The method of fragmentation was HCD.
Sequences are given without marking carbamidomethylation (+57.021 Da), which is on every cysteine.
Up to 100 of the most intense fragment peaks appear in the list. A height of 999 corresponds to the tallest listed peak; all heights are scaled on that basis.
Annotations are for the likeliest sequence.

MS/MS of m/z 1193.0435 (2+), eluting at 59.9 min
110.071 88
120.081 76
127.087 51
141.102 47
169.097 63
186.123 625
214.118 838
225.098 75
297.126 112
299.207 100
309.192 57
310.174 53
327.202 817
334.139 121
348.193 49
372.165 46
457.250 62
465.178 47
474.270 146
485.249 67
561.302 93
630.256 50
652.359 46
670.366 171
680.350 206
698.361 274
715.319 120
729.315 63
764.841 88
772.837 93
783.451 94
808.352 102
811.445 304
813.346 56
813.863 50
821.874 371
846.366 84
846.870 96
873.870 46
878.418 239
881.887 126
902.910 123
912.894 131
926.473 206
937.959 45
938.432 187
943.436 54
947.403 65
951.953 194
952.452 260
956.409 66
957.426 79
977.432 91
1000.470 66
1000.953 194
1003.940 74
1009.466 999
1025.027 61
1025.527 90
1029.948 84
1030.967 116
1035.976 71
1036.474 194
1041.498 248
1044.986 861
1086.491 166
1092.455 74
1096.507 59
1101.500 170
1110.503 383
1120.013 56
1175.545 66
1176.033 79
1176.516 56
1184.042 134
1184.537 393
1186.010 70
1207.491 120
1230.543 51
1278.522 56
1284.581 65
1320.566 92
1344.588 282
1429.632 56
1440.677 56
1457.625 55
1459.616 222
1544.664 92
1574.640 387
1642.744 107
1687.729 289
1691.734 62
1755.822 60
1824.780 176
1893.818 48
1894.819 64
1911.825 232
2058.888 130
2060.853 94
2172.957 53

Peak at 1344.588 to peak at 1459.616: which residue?
A gap of 115.028 fits aspartate (D), residue mass 115.027.

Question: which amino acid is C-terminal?
Phenylalanine (F).

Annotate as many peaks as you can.
297.126 = y2+ | 630.256 = y5+ | 1101.500 = y9+ | 1230.543 = y10+ | 1344.588 = y11+ | 1459.616 = y12+ | 1574.640 = y13+ | 1687.729 = y14+ | 1824.780 = y15+ | 912.894 = y15++ | 1911.825 = y16+ | 956.409 = y16++ | 2058.888 = y17+ | 1029.948 = y17++ | 1086.491 = y18++ | 214.118 = b2+ | 327.202 = b3+ | 474.270 = b4+ | 561.302 = b5+ | 698.361 = b6+ | 811.445 = b7+ | 926.473 = b8+ | 1041.498 = b9+ | 1284.581 = b11+ | 1440.677 = b12+ | 1642.744 = b14+ | 821.874 = b14++ | 1755.822 = b15+ | 878.418 = b15++ | 951.953 = b16++ | 1009.466 = b17++ | 1044.986 = b18++ | 1110.503 = b19++ | 465.178 = y4-H2O+ | 1893.818 = y16-H2O+ | 947.403 = y16-H2O++ | 309.192 = b3-H2O+ | 310.174 = b3-NH3+ | 680.350 = b6-H2O+ | 943.436 = b16-NH3++ | 1000.953 = b17-NH3++ | 1035.976 = b18-H2O++ | 1036.474 = b18-NH3++ | 186.123 = a2+ | 299.207 = a3+ | 670.366 = a6+ | 783.451 = a7+ | 1184.042 = precursor-H2O++ | 1184.537 = precursor-NH3++ | 225.098 = internal SH | 334.139 = internal FDA | 348.193 = internal LFS | 372.165 = internal FSH | 485.249 = internal LFSH | 110.071 = imm. H | 120.081 = imm. F | 952.452 = b16++ iso1 | 1894.819 = y16-H2O+ iso1

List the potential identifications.
NVLFSHLDDNERSDIFDAMF
Probability correct: 0.99